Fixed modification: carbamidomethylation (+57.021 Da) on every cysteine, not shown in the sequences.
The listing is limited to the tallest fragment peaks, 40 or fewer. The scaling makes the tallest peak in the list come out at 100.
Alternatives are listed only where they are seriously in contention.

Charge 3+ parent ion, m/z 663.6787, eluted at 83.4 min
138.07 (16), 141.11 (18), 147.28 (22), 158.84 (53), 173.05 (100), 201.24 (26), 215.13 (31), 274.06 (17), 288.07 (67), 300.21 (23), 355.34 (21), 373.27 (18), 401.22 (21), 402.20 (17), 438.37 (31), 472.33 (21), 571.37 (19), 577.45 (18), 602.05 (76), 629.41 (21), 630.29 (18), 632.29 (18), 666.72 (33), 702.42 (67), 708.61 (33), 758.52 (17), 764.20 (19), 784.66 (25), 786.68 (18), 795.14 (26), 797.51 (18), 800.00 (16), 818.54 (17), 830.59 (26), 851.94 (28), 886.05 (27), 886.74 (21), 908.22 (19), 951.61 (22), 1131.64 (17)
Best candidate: TGEIWAEAGDEISEKLLK
Estimated probability: 99%
PTMs: none
Molecular formula: C88H141N21O31
Mass error: +2.0 ppm
Backbone bonds with an ion: 8 of 17
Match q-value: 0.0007
From protein: DNA-directed RNA polymerase subunit beta (rpoB, A9W8N8)
Protein's organism: Methylorubrum extorquens
Neutral mass: 1988.014 Da
Residues the ladder does not order: T1-E3, W5-A6, G9-E11, I12-K15
Peaks accounted for:
138.07 16 n/a
141.11 18 b(2)-H2O
147.28 22 y(1)
158.84 53 n/a
173.05 100 n/a
201.24 26 b(4)^2
215.13 31 n/a
274.06 17 n/a
288.07 67 b(3)
300.21 23 n/a
355.34 21 y(3)-H2O
373.27 18 y(3)
401.22 21 b(4)
402.20 17 n/a
438.37 31 n/a
472.33 21 n/a
571.37 19 b(11)-H2O^2
577.45 18 n/a
602.05 76 y(11)^2
629.41 21 n/a
630.29 18 n/a
632.29 18 n/a
666.72 33 y(12)^2
702.42 67 n/a
708.61 33 n/a
758.52 17 n/a
764.20 19 n/a
784.66 25 n/a
786.68 18 n/a
795.14 26 y(14)^2
797.51 18 n/a
800.00 16 b(15)-H2O^2
818.54 17 n/a
830.59 26 y(7)
851.94 28 y(15)^2
886.05 27 n/a
886.74 21 n/a
908.22 19 n/a
951.61 22 n/a
1131.64 17 y(10)

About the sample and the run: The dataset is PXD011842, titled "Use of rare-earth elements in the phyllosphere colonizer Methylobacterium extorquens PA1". Sampled organism(s): Methylorubrum extorquens PA1. Digestion protease: trypsin. Fragmentation was carried out by HCD, with Orbitrap Fusion as the instrument. Fragment m/z values are accurate only to about 0.5.